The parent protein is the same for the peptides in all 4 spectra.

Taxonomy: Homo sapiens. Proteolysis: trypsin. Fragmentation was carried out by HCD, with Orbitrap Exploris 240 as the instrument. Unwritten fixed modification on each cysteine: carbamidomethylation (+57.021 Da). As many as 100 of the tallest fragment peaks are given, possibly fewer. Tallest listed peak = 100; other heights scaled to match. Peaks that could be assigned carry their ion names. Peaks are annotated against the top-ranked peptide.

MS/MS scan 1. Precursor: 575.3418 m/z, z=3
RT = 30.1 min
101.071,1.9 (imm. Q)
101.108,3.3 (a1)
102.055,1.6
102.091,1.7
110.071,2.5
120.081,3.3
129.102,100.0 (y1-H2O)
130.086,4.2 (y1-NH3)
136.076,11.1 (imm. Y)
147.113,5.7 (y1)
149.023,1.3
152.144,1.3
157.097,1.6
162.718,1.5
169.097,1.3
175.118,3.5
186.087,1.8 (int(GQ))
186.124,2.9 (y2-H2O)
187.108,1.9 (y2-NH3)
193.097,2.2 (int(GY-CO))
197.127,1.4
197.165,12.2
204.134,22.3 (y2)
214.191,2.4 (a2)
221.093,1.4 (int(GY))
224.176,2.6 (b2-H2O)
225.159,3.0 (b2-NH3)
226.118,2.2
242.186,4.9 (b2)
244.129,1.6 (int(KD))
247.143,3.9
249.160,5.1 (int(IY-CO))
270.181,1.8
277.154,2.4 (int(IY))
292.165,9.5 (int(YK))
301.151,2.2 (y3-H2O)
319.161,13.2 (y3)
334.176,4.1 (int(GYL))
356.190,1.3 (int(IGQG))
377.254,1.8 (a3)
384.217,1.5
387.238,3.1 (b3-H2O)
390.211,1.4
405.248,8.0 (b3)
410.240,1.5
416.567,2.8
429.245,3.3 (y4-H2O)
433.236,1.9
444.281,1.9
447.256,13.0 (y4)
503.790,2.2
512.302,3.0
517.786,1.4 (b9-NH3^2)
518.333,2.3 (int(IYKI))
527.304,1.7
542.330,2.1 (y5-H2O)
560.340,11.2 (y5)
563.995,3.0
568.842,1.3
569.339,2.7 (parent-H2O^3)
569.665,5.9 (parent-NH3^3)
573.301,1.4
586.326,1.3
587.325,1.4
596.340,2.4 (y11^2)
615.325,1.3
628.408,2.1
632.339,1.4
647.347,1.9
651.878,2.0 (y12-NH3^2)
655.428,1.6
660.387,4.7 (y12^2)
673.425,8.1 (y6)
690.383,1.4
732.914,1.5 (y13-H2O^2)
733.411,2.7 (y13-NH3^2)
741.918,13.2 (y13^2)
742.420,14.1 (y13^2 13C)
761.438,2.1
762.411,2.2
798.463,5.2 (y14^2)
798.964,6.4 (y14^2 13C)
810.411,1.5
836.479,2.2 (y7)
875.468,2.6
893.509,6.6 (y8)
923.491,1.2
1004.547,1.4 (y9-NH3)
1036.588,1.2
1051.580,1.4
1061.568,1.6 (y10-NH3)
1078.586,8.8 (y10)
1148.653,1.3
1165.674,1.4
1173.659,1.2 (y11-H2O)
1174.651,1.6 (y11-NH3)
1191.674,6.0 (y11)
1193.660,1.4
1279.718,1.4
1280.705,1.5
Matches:
  KIYKIGQGYLIKDGK - 99%

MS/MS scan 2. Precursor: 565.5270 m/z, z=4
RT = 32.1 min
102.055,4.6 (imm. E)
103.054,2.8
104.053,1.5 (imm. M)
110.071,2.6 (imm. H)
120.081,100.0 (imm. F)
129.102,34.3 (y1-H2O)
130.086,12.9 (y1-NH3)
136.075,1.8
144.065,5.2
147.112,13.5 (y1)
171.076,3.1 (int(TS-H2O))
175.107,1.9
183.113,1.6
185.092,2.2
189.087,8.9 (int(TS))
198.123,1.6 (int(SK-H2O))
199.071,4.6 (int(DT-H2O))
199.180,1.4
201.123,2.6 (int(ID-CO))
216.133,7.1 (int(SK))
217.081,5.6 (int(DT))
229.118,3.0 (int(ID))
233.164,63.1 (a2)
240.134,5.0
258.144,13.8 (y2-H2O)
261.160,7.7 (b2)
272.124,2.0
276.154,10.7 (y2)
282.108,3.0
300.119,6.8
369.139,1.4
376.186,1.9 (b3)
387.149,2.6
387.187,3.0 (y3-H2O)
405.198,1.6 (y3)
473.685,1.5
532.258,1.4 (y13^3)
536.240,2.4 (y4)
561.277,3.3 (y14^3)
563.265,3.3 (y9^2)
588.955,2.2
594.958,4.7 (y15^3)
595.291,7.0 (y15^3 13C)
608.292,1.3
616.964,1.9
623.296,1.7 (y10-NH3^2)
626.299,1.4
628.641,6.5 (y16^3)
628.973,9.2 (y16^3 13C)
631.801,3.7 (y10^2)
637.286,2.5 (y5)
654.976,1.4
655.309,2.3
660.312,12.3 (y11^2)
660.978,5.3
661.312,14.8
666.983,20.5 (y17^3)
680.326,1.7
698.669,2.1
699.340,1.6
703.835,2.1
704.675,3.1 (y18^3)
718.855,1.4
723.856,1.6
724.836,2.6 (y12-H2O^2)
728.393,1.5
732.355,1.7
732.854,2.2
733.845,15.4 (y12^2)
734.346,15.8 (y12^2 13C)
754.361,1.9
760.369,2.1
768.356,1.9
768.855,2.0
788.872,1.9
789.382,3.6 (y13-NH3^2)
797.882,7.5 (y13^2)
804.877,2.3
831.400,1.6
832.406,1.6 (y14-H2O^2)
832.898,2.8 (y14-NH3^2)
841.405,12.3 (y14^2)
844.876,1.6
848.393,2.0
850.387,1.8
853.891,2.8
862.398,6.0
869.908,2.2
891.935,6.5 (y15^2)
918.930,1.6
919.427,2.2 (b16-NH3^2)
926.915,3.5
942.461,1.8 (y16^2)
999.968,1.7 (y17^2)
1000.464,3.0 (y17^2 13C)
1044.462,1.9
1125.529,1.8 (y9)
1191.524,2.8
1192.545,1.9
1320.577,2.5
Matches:
  FIDTTSKFGHGRFQTMEEK - 99%

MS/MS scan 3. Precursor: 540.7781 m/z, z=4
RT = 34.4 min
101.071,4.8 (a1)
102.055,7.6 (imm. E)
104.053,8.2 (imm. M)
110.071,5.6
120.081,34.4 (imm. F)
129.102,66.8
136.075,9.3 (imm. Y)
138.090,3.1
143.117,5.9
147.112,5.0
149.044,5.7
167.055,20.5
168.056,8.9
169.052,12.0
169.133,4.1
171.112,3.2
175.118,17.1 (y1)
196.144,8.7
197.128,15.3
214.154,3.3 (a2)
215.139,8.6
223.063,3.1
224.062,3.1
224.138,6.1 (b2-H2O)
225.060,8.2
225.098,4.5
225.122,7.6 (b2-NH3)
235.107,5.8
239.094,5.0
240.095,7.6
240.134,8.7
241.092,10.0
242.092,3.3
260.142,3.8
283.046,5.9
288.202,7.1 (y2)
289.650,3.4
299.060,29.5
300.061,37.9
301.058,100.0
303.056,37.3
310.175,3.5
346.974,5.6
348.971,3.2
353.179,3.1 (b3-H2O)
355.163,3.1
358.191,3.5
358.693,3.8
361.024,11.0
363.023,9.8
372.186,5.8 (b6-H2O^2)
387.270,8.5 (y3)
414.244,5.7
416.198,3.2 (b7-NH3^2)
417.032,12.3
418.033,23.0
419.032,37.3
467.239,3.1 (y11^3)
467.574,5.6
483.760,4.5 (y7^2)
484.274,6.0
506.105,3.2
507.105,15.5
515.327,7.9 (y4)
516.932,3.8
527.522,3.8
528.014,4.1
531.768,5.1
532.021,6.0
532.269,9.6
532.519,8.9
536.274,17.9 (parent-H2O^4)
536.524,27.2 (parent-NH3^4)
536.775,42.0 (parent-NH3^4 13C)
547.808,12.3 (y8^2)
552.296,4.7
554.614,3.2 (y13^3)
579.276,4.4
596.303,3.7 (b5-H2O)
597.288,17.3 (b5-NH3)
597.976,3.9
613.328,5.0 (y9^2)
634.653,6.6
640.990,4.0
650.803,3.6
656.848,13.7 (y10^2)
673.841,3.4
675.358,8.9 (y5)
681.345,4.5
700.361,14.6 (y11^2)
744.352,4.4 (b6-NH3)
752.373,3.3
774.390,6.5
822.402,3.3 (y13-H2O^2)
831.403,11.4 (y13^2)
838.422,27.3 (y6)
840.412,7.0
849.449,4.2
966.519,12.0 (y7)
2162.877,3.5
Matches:
  QLEKDFSSMKKYCQVIR - 99%

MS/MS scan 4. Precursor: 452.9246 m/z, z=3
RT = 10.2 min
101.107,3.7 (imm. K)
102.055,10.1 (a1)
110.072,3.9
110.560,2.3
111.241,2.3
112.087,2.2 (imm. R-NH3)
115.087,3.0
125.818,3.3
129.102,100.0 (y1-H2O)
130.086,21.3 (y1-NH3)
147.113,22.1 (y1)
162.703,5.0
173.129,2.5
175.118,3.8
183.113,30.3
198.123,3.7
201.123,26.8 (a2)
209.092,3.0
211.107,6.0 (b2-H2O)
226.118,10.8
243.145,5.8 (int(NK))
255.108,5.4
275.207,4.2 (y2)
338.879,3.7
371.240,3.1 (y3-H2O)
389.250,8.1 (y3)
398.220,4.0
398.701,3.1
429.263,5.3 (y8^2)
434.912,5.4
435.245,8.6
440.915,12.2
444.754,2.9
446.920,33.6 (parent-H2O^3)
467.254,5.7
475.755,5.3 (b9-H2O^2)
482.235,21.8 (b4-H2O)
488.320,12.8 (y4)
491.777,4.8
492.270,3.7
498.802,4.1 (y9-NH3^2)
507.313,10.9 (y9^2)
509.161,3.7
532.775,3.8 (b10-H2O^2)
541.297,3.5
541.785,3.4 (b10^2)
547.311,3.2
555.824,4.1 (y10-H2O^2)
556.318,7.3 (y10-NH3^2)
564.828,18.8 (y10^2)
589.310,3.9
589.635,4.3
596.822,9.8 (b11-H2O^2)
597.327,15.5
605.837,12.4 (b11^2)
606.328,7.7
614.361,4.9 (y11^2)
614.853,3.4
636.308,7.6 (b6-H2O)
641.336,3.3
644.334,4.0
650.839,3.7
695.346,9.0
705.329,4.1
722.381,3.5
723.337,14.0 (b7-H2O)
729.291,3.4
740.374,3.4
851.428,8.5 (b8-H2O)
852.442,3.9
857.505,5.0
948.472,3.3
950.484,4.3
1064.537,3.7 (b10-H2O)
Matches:
  EVDRPGSKVNKK - 99%

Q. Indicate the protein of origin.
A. Large ribosomal subunit protein uL3 (RPL3, P39023).

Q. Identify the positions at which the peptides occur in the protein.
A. EVDRPGSKVNKK (59-70), QLEKDFSSMKKYCQVIR (145-161), KIYKIGQGYLIKDGK (283-297), FIDTTSKFGHGRFQTMEEK (367-385).

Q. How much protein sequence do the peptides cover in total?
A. Coverage by residue: 63 of 403 (16%).